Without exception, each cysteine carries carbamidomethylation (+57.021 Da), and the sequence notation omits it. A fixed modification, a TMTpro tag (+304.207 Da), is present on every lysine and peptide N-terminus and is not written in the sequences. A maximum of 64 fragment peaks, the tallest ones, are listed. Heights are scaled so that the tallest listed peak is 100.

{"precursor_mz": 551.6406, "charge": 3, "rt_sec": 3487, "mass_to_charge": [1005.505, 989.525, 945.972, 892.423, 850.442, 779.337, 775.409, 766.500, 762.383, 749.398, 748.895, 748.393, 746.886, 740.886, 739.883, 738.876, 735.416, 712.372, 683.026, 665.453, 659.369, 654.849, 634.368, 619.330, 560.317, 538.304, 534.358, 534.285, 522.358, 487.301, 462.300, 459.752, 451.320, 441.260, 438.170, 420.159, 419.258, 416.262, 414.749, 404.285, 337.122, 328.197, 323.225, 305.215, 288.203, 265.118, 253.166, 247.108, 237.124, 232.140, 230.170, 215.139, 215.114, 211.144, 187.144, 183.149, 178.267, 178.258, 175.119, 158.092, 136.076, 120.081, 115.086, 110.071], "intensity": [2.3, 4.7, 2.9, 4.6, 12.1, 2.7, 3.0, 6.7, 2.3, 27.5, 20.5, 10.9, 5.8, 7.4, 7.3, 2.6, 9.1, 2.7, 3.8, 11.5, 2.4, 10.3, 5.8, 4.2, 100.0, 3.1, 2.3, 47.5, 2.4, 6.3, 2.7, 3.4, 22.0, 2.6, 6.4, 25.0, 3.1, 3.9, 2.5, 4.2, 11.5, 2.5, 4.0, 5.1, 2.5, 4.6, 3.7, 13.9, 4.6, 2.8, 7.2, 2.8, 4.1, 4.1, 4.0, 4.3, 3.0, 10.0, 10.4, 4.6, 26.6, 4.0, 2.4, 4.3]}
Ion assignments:
ion	m/z
y1	175.119
y2	232.140
y4	416.262
y5	487.301
y6	634.368
y7	735.416
y8	850.442
y10++	560.317
b1	419.258
b2	534.285
b5++	459.752
b8++	619.330
b9++	654.849
y1-NH3	158.092
y2-NH3	215.114
y3-NH3	328.197
y9-NH3	989.525
immonium F	120.081
whole tag	305.215
ID: NDLRDTFAALGR (0.99)
Calculated mass: 1651.8967 Da; Precursor error: +2.0 ppm; Bonds covered: 10 of 11; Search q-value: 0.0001; Protein match: Myosin regulatory light chain 2, ventricular/cardiac muscle isoform (Myl2, P51667); Protein positions: 47-58; Order not shown by the fragments: L3-R4

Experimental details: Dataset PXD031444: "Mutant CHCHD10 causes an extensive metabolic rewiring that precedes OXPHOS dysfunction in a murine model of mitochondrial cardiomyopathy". Taxon: Mus musculus. Sample details: material: heart. The digest was prepared with trypsin. Peptides were fragmented with HCD and the spectra were recorded on Orbitrap Fusion Lumos.